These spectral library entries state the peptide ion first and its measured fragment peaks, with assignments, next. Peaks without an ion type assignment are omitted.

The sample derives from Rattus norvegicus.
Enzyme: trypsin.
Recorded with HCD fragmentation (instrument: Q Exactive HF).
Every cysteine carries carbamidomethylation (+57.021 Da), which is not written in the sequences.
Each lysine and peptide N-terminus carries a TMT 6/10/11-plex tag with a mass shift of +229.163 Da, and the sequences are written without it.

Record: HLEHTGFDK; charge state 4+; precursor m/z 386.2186
(102.056, 9) <imm(E)>|(110.072, 43) <imm(H)>|(120.081, 97) <imm(F)>|(184.119, 4) <b1(2+)>|(230.171, 46) <tag ion>
(367.230, 20) <b1>|(373.710, 13) <b4(2+)>|(376.276, 100) <y1>|(415.232, 7) <b5-18(2+)>|(424.240, 5) <b5(2+)>
(443.743, 14) <b6-18(2+)>|(452.748, 17) <b6(2+)>|(480.315, 6) <b2>|(491.304, 44) <y2>|(609.357, 24) <b3>
(638.372, 6) <y3>
Confidence: 0.99

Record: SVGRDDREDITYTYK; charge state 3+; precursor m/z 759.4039
(136.076, 29) <imm(Y)>|(230.170, 45) <tag ion>|(376.277, 32) <y1>|(508.276, 8) <b7(2+)>|(539.341, 24) <y2>
(572.804, 7) <b8(2+)>|(621.305, 15) <b9-18(2+)>|(630.310, 48) <b9(2+)>|(640.386, 10) <y3>|(686.859, 6) <b10(2+)>
(709.383, 22) <y9(2+)>|(744.423, 40) <b5>|(753.402, 100) <precursor-18(3+)>|(766.895, 52) <y10(2+)>|(803.448, 7) <y4>
(859.442, 13) <b6>|(904.492, 10) <y5>|(1017.582, 34) <y6>
Confidence: 0.99

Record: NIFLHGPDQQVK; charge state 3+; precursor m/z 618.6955
(110.072, 73) <imm(H)>|(120.081, 21) <imm(F)>|(230.171, 100) <tag ion>|(376.276, 89) <y1>|(475.348, 23) <y2>
(562.316, 13) <b8(2+)>|(587.343, 33) <b3-17>|(604.372, 27) <b3>|(613.016, 13) <precursor-17(3+)>|(714.432, 12) <y4-17>
(717.453, 37) <b4>|(747.425, 44) <y11-17(2+)>|(854.527, 12) <b5>|(1000.565, 14) <y7>
Confidence: 0.99

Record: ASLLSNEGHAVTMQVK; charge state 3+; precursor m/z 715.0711
(110.072, 100) <imm(H)>|(230.171, 52) <tag ion>|(376.276, 82) <y1>|(475.347, 28) <y2>|(569.807, 97) <b9(2+)>
(603.406, 29) <y3>|(605.325, 79) <b10(2+)>|(614.416, 13) <b4>|(654.860, 30) <b11(2+)>|(696.378, 32) <b12-18(2+)>
(705.386, 15) <b12(2+)>|(709.058, 10) <precursor-18(3+)>|(709.405, 14) <precursor-17(3+)>|(734.449, 36) <y4>|(835.492, 88) <y5>
(934.564, 48) <y6>|(944.528, 25) <b7>|(1001.549, 61) <b8>|(1005.595, 34) <y7>
Confidence: 0.99